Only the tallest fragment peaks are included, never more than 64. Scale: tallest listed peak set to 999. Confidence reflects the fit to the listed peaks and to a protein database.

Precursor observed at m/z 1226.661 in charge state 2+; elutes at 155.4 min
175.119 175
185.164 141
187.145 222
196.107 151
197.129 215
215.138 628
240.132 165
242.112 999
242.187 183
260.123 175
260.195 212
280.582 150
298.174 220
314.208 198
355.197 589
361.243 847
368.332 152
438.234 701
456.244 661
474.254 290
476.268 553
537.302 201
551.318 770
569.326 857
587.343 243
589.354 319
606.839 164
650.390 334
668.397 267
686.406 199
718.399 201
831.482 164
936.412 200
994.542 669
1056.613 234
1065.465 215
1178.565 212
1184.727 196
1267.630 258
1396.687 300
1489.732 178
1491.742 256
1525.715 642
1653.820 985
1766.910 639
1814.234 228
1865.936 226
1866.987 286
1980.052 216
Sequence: GTTITLVLKEEASDYLELDTIK
Reliability: almost certain, 99%
Not ruled out: n/a
Calculated mass: 2451.2996 Da | Matched intensity: 68% | Backbone bonds with an ion: 15 of 21 | Species: Homo sapiens | Residues whose order the peaks leave open: G1-T3, I4-T5, A12-D14, I21-K22
Identified fragments:
260.195 y2
361.243 y3
476.268 y4
589.354 y5
718.399 y6
831.482 y7
994.542 y8
1267.630 y11
1396.687 y12
1525.715 y13
1653.820 y14
1766.910 y15
260.123 b3
474.254 b5
587.343 b6
686.406 b7
1056.613 b10
242.187 y2-H2O
242.112 b3-H2O
355.197 b4-H2O
456.244 b5-H2O
569.326 b6-H2O
668.397 b7-H2O
187.145 int(TI-CO)
197.129 int(TI-H2O)
215.138 int(TI)
314.208 int(TLV)

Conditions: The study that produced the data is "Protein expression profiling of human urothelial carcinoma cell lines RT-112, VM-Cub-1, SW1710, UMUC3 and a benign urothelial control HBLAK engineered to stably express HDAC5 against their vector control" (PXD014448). The sample is from Homo sapiens. Proteins were digested with trypsin. Fragmentation was carried out by HCD, with Q Exactive as the instrument.